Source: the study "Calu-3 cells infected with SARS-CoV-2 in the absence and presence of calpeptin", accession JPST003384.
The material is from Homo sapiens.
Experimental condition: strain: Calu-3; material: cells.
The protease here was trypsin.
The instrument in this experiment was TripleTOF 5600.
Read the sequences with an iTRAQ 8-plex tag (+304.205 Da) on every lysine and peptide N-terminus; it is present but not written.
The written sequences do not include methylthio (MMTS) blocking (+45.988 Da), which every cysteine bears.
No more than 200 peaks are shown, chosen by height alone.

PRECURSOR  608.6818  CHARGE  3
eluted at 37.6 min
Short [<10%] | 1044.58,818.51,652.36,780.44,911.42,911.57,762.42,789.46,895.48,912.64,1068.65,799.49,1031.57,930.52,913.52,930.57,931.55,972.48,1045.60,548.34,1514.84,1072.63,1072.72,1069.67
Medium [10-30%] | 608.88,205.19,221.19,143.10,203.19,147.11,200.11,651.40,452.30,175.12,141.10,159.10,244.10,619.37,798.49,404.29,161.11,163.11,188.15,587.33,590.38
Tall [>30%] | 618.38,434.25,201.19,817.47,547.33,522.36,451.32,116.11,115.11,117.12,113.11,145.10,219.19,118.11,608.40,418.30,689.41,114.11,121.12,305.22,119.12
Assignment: ELAAQLNEEAK
Match confidence: 0.99
Mods: only the fixed ones
Molecular formula: C65[13C]14H134N20[15N]2O26
Monoisotopic mass: 1823.0250 Da
Share of listed intensity explained: 54%
Bond coverage: 10 of 10
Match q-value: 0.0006
Protein's organism: Homo sapiens
Neutral mass: 1823.024 Da
Order not shown by the fragments: none
Ion assignments: 451.32 = y1 | 522.36 = y2 | 651.40 = y3 | 780.44 = y4 | 434.25 = b1 | 547.33 = b2 | 618.38 = b3 | 689.41 = b4 | 817.47 = b5 | 930.57 = b6 | 1044.58 = b7 | 762.42 = y4-18 | 913.52 = b6-17 | 590.38 = a3 | 113.11 = reporter | 114.11 = reporter | 115.11 = reporter | 116.11 = reporter | 117.12 = reporter | 118.11 = reporter | 119.12 = reporter | 121.12 = reporter | 548.34 = b2 iso1